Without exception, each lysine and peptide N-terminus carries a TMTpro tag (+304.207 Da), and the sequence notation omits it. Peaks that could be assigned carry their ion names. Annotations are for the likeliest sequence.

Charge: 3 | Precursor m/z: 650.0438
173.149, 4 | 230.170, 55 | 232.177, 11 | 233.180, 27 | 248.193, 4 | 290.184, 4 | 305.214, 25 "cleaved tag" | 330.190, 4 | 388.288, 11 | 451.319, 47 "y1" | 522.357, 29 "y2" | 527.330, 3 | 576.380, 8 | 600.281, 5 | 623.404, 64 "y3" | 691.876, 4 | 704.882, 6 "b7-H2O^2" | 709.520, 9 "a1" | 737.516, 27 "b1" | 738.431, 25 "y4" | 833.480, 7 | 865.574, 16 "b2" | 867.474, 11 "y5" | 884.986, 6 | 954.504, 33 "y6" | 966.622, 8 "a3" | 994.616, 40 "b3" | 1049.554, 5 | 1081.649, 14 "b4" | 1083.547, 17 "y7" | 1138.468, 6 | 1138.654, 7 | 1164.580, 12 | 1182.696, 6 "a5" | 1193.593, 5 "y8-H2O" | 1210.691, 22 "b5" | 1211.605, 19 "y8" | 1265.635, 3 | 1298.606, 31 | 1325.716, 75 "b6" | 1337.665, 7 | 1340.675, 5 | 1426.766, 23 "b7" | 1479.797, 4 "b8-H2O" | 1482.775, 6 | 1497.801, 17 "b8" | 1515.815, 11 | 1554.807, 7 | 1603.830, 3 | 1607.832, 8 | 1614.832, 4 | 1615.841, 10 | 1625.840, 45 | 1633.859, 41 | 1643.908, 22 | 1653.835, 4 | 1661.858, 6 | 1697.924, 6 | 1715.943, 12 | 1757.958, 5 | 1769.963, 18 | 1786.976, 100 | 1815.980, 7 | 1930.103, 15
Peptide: KQESEDTAK (prob. 99%)
Theoretical neutral mass: 1947.1095 Da
Intensity explained: 49%
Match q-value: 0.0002
From protein: Tyrosine-protein phosphatase non-receptor type 6 (Ptpn6, P29351)
Location: 233-241
Organism: Mus musculus

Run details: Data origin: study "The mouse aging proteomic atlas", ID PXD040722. Origin (species): Mus musculus. Sample details: strain: C57BL/6J; genotype: wild type; mixed in run: ages 6, 15, 24 and 30 months. Digestion of the proteins employed trypsin. The spectra were recorded on Orbitrap Fusion Lumos.